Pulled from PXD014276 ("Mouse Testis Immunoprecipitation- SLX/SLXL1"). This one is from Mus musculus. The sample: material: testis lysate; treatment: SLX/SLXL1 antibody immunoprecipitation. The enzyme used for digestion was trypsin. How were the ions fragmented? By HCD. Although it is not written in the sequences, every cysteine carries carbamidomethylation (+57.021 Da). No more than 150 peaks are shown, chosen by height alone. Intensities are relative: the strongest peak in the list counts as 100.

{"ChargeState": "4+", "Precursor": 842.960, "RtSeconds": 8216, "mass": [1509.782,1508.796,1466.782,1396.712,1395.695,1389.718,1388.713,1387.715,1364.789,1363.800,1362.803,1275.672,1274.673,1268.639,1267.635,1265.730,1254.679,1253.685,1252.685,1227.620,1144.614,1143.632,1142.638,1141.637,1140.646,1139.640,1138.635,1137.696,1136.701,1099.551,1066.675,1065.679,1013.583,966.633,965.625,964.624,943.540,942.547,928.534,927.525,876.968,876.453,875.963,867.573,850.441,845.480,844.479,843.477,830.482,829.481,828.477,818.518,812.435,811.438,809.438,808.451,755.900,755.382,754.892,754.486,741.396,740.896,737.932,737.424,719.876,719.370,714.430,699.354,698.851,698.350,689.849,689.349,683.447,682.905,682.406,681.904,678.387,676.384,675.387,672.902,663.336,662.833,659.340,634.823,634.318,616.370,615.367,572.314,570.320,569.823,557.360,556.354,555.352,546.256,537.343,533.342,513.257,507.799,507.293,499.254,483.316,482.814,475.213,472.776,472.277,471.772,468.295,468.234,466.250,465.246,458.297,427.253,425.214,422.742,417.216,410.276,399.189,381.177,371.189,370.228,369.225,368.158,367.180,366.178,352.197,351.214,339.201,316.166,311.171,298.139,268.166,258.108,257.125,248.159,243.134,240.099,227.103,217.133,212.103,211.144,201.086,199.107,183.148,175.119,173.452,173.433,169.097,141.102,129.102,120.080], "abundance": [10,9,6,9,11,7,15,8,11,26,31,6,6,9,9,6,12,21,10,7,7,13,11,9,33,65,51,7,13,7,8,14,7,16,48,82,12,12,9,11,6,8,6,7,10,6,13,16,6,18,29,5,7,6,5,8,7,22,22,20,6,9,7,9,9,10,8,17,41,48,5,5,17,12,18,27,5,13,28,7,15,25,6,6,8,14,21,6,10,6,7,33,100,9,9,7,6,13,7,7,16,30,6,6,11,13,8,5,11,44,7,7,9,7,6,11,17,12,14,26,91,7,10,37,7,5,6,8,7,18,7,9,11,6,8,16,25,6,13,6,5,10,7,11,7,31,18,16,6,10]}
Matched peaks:
ion	m/z
immonium F	120.080
y1-H2O	129.102
a2	141.102
b2	169.097
int. PL-CO	183.148
int. TP	199.107
int. EA	201.086
int. PL	211.144
int. PE	227.103
int. EQ-H2O	240.099
int. EI	243.134
y2	248.159
int. QQ	257.125
int. EQ	258.108
int. PEA	298.139
b3	316.166
int. PEAT	399.189
int. PLAK	410.276
b4	417.216
y4	458.297
y9 2+	482.814
y9 2+ iso1	483.316
int. LEQQ	499.254
b9 2+	513.257
y10 2+	533.342
y5-H2O	537.343
b5	546.256
y5	555.352
y5 iso1	556.354
y5 iso2	557.360
b11 2+	634.318
b11 2+ iso1	634.823
b6	659.340
y13-H2O 2+	672.902
y13 2+	681.904
y13 2+ iso1	682.406
y13 2+ iso2	682.905
y6	683.447
b12-H2O 2+	689.349
b12-H2O 2+ iso1	689.849
b12 2+	698.350
b12 2+ iso1	698.851
b12 2+ iso2	699.354
y14-NH3 2+	737.424
y14-NH3 2+ iso1	737.932
y7	754.486
b13 2+	754.892
b14 2+	811.438
y8	867.573
b15 2+	875.963
y9	964.624
y9 iso1	965.625
y9 iso2	966.633
y10	1065.679
y10 iso1	1066.675
y11	1136.701
y11 iso1	1137.696
b11	1267.635
b11 iso1	1268.639
y13	1362.803
y13 iso1	1363.800
b12	1395.695
b13	1508.796
Peptide: APFTEITQHLEQILEQQPEATPLAKPPLTK
Est. probability: 0.99
Other possibilities: n/a
Modifications: none | Theoretical neutral mass: 3367.8028 Da | Bond coverage: 21 of 29 | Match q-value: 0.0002 | Neutral mass: 3367.811 Da | Stretches of unproven order: A1-P2, T7-H9, L10-E11, P18-E19, P27-L28, T29-K30
Likely also present: DLHVPIPAVAEMNPNVNVFVPPR, charge 3, m/z 842.45; its peaks: y1 175.119, b3 366.178, y3 369.225, b4 465.246, y4 468.295, y5 615.367, b6 675.387, y6 714.430, y7 828.477, b8 843.477, b9 942.547, b10 1013.583, y10 1138.635, y11 1252.685, b13 1387.715